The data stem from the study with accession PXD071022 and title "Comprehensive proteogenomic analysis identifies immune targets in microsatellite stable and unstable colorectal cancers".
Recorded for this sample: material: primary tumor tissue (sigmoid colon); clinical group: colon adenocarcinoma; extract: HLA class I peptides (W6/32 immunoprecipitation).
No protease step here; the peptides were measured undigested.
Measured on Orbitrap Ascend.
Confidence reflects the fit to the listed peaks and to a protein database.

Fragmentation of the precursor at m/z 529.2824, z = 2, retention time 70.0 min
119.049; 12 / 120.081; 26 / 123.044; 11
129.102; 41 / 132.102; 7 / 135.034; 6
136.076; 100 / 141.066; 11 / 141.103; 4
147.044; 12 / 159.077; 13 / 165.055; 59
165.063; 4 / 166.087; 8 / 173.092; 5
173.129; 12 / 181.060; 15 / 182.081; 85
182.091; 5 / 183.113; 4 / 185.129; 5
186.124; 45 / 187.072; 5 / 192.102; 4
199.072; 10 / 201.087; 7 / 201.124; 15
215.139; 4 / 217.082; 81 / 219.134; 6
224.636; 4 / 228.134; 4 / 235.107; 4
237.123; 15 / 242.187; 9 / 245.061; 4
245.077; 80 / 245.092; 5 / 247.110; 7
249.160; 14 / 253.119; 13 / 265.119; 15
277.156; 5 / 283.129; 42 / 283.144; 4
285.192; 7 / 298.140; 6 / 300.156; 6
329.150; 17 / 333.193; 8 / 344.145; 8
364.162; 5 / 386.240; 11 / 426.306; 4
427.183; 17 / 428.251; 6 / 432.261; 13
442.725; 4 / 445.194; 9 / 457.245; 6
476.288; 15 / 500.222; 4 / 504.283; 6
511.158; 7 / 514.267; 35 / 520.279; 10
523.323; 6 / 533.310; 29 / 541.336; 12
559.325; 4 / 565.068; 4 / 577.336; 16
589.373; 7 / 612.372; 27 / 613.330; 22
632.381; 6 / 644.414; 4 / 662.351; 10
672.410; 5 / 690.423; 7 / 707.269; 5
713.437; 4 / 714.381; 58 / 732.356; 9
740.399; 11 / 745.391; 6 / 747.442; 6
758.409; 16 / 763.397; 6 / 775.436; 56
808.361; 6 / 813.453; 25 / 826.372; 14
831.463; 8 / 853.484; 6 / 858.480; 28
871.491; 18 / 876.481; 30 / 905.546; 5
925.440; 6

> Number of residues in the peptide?
9 residues in total.

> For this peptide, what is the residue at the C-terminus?
Tyrosine, written Y.

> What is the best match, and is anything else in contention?
GEIKIAYTY
Match probability: 99%

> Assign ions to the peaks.
136.076: immonium Y; 159.077: a2; 182.081: y1; 187.072: b2; 265.119: y2-18; 283.129: y2; 300.156: b3; 426.306: internal IKIA; 428.251: b4; 476.288: internal KIAY; 520.279: precursor-18(2+); 523.323: b5-18; 541.336: b5; 612.372: b6; 740.399: y6-18; 747.442: a7; 758.409: y6; 775.436: b7; 853.484: y7-18; 858.480: b8-18; 871.491: y7; 876.481: b8

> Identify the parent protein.
Transmembrane 9 superfamily member 2 (TM9SF2, Q99805), residues 263 to 271.

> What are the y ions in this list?
y1, y2, y6 and y7.

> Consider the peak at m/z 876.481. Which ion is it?
The m/z 876.481 peak is b8, meaning the first 8 residues (GEIKIAYT), charge 1+.

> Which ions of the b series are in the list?
b2, b3, b4, b5, b6, b7 and b8.